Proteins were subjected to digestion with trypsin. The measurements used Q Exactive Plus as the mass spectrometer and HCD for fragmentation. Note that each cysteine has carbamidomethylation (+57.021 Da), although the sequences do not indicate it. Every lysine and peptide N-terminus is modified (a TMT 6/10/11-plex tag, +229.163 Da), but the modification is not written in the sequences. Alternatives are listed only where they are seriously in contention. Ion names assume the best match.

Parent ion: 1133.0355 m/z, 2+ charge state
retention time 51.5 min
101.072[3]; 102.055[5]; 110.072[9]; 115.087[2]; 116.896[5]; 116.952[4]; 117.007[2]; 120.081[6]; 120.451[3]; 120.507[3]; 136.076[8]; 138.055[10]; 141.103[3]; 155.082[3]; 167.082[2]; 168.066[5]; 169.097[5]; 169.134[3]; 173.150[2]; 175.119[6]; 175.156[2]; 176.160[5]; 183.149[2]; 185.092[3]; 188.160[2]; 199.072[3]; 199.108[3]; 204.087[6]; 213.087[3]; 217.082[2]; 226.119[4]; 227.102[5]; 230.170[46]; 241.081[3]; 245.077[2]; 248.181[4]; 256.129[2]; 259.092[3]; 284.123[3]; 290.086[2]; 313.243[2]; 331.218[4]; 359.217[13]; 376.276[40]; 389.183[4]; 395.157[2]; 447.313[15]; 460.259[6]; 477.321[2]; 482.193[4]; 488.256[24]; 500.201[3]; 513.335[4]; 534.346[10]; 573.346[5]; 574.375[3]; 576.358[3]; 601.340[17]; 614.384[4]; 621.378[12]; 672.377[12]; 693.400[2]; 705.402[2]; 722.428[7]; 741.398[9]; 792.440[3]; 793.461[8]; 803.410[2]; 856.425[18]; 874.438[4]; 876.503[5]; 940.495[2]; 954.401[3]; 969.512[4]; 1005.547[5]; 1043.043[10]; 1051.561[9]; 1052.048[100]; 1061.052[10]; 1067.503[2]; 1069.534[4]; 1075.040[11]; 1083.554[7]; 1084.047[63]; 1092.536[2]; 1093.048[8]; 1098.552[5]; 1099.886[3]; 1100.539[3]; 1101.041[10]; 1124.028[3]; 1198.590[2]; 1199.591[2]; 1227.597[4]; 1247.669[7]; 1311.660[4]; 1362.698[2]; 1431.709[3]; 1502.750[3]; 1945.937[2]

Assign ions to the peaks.
376.28 -> y1 +K, 447.31 -> y2 +A, 534.35 -> y3 +S, 621.38 -> y4 +S, 722.43 -> y5 +T, 793.46 -> y6 +A, 940.50 -> y7 +M[Oxidation], 1069.53 -> y8 +E, 1198.59 -> y9 +E, 1311.66 -> y10 +L, 359.22 -> b1 +E, 488.26 -> b2 +E, 601.34 -> b3 +L, 672.38 -> b4 +A, 954.40 -> b6 +S[Phospho]D, 705.40 -> y5-17, 876.50 -> y7-64, 1005.55 -> y8-64, 1247.67 -> y10-64, 1362.70 -> y11-64, 741.40 -> b5-98, 856.43 -> b6-98, 969.51 -> b7-98, 1098.55 -> b8-98, 1227.60 -> b9-98, 331.22 -> a1, 460.26 -> a2, 573.35 -> a3, 1084.05 -> parent-98^2, 1101.04 -> parent-64^2, 1124.03 -> parent-18^2, 241.08 -> int. EE-18, 259.09 -> int. EE, 102.06 -> imm E, 230.17 -> intact tag, 1199.59 -> y9 iso1

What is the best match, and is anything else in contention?
EELAS[Phospho]DLEEM[Oxidation]ATSSAK
Estimated confidence: 99%
Other contenders: none close

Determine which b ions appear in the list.
b1, b2, b3, b4 and b6.